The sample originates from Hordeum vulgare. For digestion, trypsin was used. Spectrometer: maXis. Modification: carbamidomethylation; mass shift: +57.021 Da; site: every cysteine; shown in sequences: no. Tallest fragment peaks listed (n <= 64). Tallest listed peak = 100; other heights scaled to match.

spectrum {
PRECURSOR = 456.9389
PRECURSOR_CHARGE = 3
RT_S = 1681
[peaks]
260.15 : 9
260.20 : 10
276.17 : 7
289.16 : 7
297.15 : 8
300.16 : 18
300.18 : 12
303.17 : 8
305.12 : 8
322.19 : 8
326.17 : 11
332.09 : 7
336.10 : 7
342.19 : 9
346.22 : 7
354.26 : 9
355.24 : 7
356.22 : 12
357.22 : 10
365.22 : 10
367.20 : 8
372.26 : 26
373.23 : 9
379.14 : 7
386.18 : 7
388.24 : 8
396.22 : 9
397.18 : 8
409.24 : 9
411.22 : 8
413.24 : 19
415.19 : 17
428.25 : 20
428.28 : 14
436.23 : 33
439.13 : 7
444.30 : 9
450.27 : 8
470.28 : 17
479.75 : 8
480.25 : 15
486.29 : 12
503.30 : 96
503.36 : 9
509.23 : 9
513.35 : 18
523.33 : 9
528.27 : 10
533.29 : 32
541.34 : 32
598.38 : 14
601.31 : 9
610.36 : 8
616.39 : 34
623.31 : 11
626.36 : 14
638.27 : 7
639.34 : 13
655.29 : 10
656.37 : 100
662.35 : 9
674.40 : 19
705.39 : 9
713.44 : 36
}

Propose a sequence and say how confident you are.
KLGELDPLMKPK, firm

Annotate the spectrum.
372.26 [y3 +KPK], 503.30 [y4 +M], 616.39 [y5 +L], 713.44 [y6 +P], 357.22 [y6++], 428.25 [b4], 541.34 [b5 +L], 656.37 [b6 +D], 355.24 [y3-NH3], 411.22 [b4-NH3], 523.33 [b5-H2O], 639.34 [b6-NH3], 513.35 [a5], 300.16 [int LGE], 326.17 [int LDP], 342.19 [int PLM], 413.24 [int LGEL], 415.19 [int GELD], 470.28 [int PLMK]

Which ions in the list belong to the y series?
y3, y4, y5 and y6.